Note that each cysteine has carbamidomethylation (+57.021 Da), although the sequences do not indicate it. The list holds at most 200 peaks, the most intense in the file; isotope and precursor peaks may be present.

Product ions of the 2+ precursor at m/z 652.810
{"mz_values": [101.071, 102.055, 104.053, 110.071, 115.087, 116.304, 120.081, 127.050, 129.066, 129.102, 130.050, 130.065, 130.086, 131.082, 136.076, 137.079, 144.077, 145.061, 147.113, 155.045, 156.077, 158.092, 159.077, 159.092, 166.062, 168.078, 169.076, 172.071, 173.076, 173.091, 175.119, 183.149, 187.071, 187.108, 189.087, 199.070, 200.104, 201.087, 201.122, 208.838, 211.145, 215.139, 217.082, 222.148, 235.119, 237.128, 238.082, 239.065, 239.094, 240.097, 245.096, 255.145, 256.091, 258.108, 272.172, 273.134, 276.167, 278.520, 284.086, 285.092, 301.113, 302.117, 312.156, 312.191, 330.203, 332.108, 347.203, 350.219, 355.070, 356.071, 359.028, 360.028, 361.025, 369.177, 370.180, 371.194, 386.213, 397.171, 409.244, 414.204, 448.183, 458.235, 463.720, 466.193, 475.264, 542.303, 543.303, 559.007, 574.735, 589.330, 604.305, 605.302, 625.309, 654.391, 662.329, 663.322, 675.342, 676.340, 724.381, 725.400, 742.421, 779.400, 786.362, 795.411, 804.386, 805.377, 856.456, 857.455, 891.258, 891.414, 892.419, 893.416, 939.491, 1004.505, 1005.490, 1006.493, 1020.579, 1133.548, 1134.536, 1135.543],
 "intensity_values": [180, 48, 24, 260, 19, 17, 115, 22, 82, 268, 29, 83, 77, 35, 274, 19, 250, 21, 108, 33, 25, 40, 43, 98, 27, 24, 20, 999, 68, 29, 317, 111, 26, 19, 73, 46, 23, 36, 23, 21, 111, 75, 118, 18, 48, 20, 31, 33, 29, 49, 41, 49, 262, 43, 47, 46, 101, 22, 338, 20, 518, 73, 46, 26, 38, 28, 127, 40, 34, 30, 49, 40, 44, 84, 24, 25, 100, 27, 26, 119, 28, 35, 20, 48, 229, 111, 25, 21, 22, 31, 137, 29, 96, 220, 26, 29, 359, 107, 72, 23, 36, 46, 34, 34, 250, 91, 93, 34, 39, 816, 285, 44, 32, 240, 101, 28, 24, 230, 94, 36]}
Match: (carb)-QELSEAEQATR - secure
Monoisotopic mass: 1303.6004 Da; Intensity explained: 57%; Source protein: Complement C3 (C3, P01024); Species: Homo sapiens; Neutral mass: 1303.605 Da
Fragment annotation: imm Q = 101.071; imm E = 102.055; a1 = 144.077; y1-17 = 158.092; b1 = 172.071; b1 M+1 = 173.076; int. AT = 173.091; y1 = 175.119; int. SE-28 = 189.087; int. SE-18 = 199.070; int. QA = 200.104; int. EA = 201.087; int. LS = 201.122; int. SE = 217.082; int. EQ-18 = 240.097; int. EQ = 258.108; y2 = 276.167; b2-17 = 284.086; b2-17 M+1 = 285.092; b2 = 301.113; b2 M+1 = 302.117; y3 = 347.203; b3-17 = 397.171; b3 = 414.204; y4-17 = 458.235; y4 = 475.264; y5 = 604.305; y6 = 675.342; y6 M+1 = 676.340; y7-18 = 786.362; y7 = 804.386; y8 = 891.414; y8 M+1 = 892.419; y8 M+2 = 893.416; y9 = 1004.505; y10 = 1133.548

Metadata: In terms of species, the sample is from Homo sapiens. Conditions of this sample: material: lung tissue; clinical group: adjacent non-tumor lung; method: label-free LC-MS/MS, Q Exactive, basic reversed-phase fractionation; fraction: bRPLC fraction 06. Peptides were produced with trypsin as the protease. Fragmentation was carried out by HCD.